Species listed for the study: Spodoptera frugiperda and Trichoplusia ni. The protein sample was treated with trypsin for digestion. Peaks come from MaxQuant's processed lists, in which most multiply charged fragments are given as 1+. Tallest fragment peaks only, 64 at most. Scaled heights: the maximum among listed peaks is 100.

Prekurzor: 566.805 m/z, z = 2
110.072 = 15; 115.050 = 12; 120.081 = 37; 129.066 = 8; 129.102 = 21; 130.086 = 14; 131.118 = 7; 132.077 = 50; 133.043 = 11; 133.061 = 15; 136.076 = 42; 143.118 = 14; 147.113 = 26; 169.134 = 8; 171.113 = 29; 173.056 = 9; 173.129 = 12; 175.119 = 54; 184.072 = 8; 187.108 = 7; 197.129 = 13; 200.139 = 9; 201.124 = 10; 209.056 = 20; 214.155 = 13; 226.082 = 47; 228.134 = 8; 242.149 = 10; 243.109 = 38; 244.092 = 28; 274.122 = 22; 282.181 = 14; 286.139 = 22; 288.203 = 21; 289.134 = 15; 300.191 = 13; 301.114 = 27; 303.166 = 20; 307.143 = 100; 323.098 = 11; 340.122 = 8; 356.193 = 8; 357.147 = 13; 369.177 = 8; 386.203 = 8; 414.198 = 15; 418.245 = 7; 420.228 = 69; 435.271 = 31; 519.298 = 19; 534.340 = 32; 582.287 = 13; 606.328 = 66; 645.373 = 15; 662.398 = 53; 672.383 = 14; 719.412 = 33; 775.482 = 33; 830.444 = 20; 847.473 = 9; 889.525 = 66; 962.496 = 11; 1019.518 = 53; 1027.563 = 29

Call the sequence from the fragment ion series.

From precursor m/z 566.805 and charge 2+, the neutral mass comes to 1131.595 Da.

The y series goes from the C-terminus, and its starting value is water plus a proton (19.018):
y1 147.113: +128.095 = K
y2 307.143: +160.030 = C(+57.02)
y3 420.228: +113.085 = L/I
y4 519.298: +99.070 = V
y5 606.328: +87.030 = S
y6 719.412: +113.084 = L/I
y7 847.473: +128.061 = Q
y8 962.496: +115.023 = D
y9 1019.518: +57.022 = G
Gap between the last y ion and the whole peptide (MH+): 113.08 = L/I

b series, N-terminal end first, starting from the mass of a proton (1.007):
b2 171.113: +170.106 = maybe A + V, or G + L/I; order not shown
b3 286.139: +115.026 = D
b4 414.198: +128.059 = Q

The peptide that matches is IGDQLSVLC[Carbamidomethyl]K, with a calculated mass of 1131.596 Da. Telling L from I takes more than these masses.

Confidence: 99%
Fragment matches:
- y2, 307.143
- y3, 420.228
- y5, 606.328
- y9, 1019.518
- y6, 719.412
- b2, 171.113
- int. GDQ, 301.114
- y1, 147.113
- b3, 286.139
- y1-H2O, 129.102
- y7-NH3, 830.444
- y4, 519.298
- y2-H2O, 289.134
- b4, 414.198
- a2, 143.118
- int. LSV-H2O, 282.181
- y1-NH3, 130.086
- int. LSV, 300.191
- y8, 962.496
- immonium C(cam), 133.043
- y7, 847.473
- a4, 386.203